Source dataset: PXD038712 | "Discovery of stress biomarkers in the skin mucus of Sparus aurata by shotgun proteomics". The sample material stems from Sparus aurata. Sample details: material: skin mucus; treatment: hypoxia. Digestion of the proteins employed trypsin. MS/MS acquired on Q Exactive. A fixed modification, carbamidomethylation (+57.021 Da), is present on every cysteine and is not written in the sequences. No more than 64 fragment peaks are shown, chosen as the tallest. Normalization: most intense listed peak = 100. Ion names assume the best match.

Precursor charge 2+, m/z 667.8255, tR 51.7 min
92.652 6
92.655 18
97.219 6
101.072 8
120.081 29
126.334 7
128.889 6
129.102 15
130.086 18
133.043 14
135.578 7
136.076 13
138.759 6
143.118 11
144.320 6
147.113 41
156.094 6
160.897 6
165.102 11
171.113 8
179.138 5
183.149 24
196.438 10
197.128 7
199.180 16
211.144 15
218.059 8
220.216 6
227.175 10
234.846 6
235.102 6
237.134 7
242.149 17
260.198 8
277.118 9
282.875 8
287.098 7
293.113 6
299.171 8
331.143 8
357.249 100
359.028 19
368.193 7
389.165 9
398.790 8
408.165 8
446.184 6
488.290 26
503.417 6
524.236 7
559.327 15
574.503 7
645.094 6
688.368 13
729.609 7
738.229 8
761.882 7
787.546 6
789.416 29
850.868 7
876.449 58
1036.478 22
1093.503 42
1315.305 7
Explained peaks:
- a2, 101.07
- y1-H2O, 129.10
- y1-NH3, 130.09
- imm(C(cam)), 133.04
- GL-CO internal, 143.12
- y1, 147.11
- GL internal, 171.11
- PI-CO internal, 183.15
- PI internal, 211.14
- GC internal, 218.06
- b3, 242.15
- y2, 260.20
- b4, 299.17
- LGC internal, 331.14
- y3, 357.25
- STEA internal, 389.17
- y4, 488.29
- y5, 559.33
- y6, 688.37
- y7, 789.42
- y8, 876.45
- y9, 1036.48
- y10, 1093.50
Peptide call: AGLGCSTEAMPIK
ID confidence: almost certain, 99%
Precursor error: -0.4 ppm | Bond coverage: 10 of 12 | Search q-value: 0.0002 | Species: Sparus aurata | Neutral mass: 1333.636 Da